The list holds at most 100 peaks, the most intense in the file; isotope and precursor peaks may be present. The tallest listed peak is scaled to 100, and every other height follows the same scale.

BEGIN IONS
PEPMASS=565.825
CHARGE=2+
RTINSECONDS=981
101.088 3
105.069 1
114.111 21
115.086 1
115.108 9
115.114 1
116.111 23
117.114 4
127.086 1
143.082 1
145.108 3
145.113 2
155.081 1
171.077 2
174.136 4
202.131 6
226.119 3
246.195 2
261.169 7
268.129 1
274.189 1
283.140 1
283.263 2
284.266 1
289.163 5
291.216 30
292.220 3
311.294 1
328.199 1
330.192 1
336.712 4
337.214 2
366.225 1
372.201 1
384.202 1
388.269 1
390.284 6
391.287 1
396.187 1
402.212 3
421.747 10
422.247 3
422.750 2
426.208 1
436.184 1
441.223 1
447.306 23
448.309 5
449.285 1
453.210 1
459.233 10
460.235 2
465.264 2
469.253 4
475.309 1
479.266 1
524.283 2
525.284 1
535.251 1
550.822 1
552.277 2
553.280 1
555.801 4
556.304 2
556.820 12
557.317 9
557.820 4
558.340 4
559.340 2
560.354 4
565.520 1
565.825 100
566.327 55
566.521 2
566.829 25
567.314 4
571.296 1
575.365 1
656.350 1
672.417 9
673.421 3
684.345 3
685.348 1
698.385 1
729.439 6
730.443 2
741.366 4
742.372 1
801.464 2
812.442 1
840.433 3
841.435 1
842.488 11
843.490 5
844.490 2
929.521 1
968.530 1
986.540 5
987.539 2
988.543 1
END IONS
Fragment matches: 291.216 y1, 390.284 y2, 447.306 y3, 575.365 y4, 672.417 y5, 336.712 y5++, 729.439 y6, 842.488 y7, 421.747 y7++, 929.521 y8, 465.264 y8++, 202.131 b1, 289.163 b2, 402.212 b3, 459.233 b4, 684.345 b6, 741.366 b7, 840.433 b8, 274.189 y1-NH3, 558.340 y4-NH3, 328.199 y5-NH3++, 384.202 b3-H2O, 441.223 b4-H2O, 174.136 a1, 261.169 a2, 656.350 a6, 812.442 a8, 556.820 parent-H2O++, 565.825 parent++, 127.086 internal GP-CO, 143.082 internal P(ox)G-CO, 155.081 internal GP, 171.077 internal P(ox)G, 226.119 internal PQ, 268.129 internal P(ox)GP, 283.140 internal GPQ, 396.187 internal P(ox)GPQ, 453.210 internal P(ox)GPQG, 552.277 internal P(ox)GPQGV, 145.108 cleaved tag, 114.111 reporter, 115.108 reporter, 115.114 reporter, 116.111 reporter, 117.114 reporter, 292.220 y1 iso1, 337.214 y5++ iso1, 391.287 y2 iso1, 422.247 y7++ iso1, 422.750 y7++ iso2, 448.309 y3 iso1, 460.235 b4 iso1, 553.280 internal P(ox)GPQGV iso1, 557.317 parent-H2O++ iso1, 557.820 parent-H2O++ iso2, 559.340 y4-NH3 iso1, 566.327 parent++ iso1, 566.829 parent++ iso2, 673.421 y5 iso1, 685.348 b6 iso1, 730.443 y6 iso1, 742.372 b7 iso1, 841.435 b8 iso1, 843.490 y7 iso1, 844.490 y7 iso2
Potential peptides:
- (itraq4)-GSP(ox)GPQGVK(itraq4): 0.90
Calculated mass: 1129.6335 Da
Bonds covered: 8 of 8
Protein match: Collagen alpha-1(III) chain (COL3A1, P02461)
Measured neutral mass: 1129.635 Da

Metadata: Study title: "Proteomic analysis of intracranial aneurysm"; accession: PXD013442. Organism(s): Homo sapiens. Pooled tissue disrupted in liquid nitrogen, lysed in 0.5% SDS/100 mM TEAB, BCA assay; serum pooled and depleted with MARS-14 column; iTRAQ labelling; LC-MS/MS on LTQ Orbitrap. Conditions of this sample: material: brain vessel tissue; groups in itraq mix: control and three intracranial aneurysm subgroups (pooled). Peptides were produced with trypsin as the protease. Acquisition details: instrument LTQ Orbitrap, fragmentation HCD.